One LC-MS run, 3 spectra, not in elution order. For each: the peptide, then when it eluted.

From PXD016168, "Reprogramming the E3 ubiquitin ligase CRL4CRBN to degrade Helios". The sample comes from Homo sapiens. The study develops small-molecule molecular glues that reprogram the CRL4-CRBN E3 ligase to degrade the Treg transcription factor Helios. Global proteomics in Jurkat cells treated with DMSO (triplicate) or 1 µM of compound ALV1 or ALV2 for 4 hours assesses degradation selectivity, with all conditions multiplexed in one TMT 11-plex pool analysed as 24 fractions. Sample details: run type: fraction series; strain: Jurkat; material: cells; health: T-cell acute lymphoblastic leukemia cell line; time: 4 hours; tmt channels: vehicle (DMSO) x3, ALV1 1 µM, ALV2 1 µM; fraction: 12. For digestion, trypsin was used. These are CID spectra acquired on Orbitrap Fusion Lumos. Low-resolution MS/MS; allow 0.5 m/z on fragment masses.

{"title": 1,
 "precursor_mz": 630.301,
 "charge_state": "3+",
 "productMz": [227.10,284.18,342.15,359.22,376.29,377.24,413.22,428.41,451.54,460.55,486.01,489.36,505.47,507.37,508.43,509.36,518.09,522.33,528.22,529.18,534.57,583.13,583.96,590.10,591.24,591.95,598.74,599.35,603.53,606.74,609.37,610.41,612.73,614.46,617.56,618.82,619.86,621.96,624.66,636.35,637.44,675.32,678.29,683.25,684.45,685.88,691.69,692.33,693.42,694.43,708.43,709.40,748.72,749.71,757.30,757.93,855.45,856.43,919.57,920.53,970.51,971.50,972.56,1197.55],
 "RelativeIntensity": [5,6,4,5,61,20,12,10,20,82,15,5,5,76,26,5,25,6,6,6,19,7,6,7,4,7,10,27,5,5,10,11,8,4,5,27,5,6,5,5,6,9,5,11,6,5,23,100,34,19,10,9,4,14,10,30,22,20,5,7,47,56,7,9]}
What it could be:
  (tmt)-EYWM(ox)DPEGEMK(tmt) - very strong, 99%
Peak identities: y1 376.29, y2 507.37, y3 636.35, y4 693.42, y6 919.57, y6++ 460.55, y7++ 518.09, b1 359.22, b2 522.33, b3 708.43, b4 855.45, b4++ 428.41, b5 970.51, b5++ 486.01, b6++ 534.57, b7++ 598.74, b9++ 691.69, y2-H2O 489.36, y9-H2O++ or y4-H2O 675.32, y1 isotope 377.24, y2 isotope 508.43, y4 isotope 694.43
Elution time: 100.8 minutes

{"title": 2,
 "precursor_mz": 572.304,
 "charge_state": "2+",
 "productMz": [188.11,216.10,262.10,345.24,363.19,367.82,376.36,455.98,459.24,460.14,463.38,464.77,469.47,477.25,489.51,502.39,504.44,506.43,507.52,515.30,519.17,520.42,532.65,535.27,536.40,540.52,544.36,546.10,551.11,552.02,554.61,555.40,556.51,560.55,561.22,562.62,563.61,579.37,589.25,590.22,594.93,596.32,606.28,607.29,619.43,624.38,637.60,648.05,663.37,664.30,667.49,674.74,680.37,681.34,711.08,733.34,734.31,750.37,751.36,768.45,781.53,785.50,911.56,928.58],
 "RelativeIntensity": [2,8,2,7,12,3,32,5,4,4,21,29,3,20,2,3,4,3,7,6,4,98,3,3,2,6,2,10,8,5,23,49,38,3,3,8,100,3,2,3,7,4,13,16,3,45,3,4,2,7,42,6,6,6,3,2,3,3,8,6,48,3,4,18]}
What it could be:
  NTFNFGSK(tmt) - very strong, 99%
Peak identities: y1 376.36, y2 463.38, y3 520.42, y4 667.49, y5 781.53, y6 928.58, y6++ 464.77, b2 216.10, b3 363.19, b4 477.25, b5 624.38, b7 768.45, y3-H2O 502.39, y6-NH3 911.56, b3-H2O 345.24, b4-H2O 459.24, b5-H2O 606.28, b5-NH3 607.29, b6-H2O 663.37, b6-NH3 664.30, b7-H2O 750.37, b7-NH3 751.36, a2 188.11, a5 596.32, precursor-H2O++ 563.61
Elution time: 50.0 minutes

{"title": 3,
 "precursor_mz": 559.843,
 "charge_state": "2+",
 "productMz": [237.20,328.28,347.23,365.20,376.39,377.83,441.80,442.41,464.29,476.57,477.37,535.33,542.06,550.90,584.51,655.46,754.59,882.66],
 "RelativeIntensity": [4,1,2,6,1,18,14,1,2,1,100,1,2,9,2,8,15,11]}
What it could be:
  (tmt)-LVAAAVQAF - very strong, 99%
Peak identities: y2 237.20, y3 365.20, b2 442.41, b4 584.51, b5 655.46, b6 754.59, b7 882.66, y3-H2O 347.23, precursor-H2O++ 550.90
Elution time: 186.4 minutes